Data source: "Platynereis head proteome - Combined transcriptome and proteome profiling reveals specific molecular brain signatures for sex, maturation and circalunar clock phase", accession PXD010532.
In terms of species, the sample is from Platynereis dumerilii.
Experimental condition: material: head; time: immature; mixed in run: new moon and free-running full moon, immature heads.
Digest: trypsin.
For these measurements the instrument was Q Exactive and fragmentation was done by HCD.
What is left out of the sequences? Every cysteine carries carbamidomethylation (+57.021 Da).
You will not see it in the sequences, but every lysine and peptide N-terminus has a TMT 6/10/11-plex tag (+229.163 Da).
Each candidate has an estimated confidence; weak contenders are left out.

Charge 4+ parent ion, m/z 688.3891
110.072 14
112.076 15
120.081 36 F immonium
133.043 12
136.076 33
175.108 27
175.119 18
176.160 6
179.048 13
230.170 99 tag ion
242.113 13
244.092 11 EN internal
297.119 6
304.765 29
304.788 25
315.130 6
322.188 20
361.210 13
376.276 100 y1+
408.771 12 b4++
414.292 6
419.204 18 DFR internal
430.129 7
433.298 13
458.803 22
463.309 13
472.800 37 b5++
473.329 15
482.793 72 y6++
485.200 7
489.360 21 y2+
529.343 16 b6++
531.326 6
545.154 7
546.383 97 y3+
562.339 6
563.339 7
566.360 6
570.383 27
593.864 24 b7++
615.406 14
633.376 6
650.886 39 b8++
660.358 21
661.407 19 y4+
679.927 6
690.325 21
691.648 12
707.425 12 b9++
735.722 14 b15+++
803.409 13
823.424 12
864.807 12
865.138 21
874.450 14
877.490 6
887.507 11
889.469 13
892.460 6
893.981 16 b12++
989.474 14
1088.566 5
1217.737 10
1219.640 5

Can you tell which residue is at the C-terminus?
Lysine [K].

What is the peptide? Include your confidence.
KAGTQIENIEEDFRN[+0.9840]GLK, 0.99

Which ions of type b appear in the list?
b4, b5, b6, b7, b8, b9, b12 and b15.

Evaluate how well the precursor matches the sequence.
Against the calculated m/z of 688.3877, the error is +2.0 ppm.

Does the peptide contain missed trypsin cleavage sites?
Missed cleavages: 2; C-terminal to K1 and R14.